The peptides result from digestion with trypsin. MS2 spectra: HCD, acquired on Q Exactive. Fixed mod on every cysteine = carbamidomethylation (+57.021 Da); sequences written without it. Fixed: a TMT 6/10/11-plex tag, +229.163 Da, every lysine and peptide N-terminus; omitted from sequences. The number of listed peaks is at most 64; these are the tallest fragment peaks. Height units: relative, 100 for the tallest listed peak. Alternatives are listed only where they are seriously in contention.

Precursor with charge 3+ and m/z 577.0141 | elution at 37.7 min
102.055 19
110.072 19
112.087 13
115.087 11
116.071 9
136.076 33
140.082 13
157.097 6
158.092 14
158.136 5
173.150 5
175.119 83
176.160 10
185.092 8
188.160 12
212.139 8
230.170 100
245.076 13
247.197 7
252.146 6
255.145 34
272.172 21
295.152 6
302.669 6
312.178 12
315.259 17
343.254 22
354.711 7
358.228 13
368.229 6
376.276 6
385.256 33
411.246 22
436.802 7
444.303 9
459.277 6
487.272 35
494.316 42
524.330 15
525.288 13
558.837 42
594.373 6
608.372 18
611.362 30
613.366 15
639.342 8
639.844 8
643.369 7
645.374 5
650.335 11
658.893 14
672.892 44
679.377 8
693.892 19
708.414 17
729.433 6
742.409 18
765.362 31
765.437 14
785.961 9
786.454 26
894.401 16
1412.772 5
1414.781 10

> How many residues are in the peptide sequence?
Residues: 11.

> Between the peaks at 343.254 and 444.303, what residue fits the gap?
The spacing of 101.049 matches threonine (T), whose residue mass is 101.048.

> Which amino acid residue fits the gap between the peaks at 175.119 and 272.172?
Gap of 97.053 observed, consistent with residue mass 97.053 for proline (P).

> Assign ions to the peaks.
{"175.12": "y1", "272.17": "y2", "385.26": "y3", "613.37": "y5", "742.41": "y6", "643.37": "y9++", "693.89": "y10++", "343.25": "b1", "444.30": "b2", "436.80": "b4++", "494.32": "b5++", "558.84": "b6++", "608.37": "b7++", "672.89": "b8++", "729.43": "b9++", "158.09": "y1-NH3", "255.15": "y2-NH3", "368.23": "y3-NH3", "315.26": "a1", "245.08": "internal-DE", "645.37": "internal-TAKD", "102.06": "immonium E", "112.09": "immonium R-NH3", "230.17": "whole tag"}

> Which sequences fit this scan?
* ITAKDEVELPR | firm, 99%

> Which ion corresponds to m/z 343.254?
For m/z 343.254, the assignment is b1: the first residue (I), charge 1+.

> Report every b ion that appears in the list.
b1, b2, b4, b5, b6, b7, b8 and b9.

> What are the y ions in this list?
y1, y2, y3, y5, y6, y9 and y10.